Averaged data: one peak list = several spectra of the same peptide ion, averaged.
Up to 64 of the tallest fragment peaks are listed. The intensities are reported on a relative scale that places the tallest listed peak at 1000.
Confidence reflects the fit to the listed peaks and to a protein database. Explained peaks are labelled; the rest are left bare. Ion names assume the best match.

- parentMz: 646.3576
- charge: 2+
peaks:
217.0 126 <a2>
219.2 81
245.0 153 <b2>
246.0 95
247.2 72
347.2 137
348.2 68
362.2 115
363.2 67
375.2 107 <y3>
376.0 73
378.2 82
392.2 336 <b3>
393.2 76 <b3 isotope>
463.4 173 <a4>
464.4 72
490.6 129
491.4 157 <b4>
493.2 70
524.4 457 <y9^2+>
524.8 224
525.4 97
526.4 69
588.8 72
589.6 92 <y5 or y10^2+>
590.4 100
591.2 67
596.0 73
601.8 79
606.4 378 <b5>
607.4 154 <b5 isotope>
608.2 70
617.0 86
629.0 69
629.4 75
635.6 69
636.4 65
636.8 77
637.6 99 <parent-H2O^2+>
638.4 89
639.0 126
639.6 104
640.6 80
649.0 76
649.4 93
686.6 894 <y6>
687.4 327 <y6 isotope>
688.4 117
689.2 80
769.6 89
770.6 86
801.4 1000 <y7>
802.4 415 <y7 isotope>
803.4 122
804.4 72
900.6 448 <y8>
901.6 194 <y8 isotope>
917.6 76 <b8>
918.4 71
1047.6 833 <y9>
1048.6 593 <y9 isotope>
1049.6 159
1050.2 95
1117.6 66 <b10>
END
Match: IMFVDPTLTVR (0.99)
Modified residues: none | Monoisotopic mass: 1290.7006 Da | Intensity explained: 65%

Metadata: The sample was sourced from Danio rerio. Fragmentation = CID. MS2 resolution: low (0.5 m/z tolerance).